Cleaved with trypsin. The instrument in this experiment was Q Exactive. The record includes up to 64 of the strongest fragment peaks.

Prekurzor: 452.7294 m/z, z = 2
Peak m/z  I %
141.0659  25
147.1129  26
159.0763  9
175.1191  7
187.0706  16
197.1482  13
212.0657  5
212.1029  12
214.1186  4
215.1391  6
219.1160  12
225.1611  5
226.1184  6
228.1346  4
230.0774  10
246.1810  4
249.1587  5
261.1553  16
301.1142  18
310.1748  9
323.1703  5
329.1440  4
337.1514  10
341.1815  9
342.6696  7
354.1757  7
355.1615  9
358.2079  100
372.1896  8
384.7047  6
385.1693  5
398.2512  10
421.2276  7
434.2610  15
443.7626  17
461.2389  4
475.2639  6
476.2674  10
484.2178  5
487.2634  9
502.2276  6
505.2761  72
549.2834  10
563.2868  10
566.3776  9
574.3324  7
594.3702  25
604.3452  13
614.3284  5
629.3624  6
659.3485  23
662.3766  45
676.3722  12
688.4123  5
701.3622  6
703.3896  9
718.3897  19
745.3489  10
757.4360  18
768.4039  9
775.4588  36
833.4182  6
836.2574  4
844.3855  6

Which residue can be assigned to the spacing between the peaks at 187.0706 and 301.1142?
The interval measures 114.0436 and matches asparagine (N), residue mass 114.0429.

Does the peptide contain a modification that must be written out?
No, there is none to report.

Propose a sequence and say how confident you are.
* ADNVFPNK (confidence 0.99)

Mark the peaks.
* 147.1129 = y1
* 159.0763 = a2
* 187.0706 = b2
* 261.1553 = y2
* 301.1142 = b3
* 329.1440 = int DNV
* 341.1815 = y3-NH3
* 358.2079 = y3
* 487.2634 = y4-H2O
* 505.2761 = y4
* 604.3452 = y5
* 701.3622 = y6-NH3
* 718.3897 = y6
* 833.4182 = y7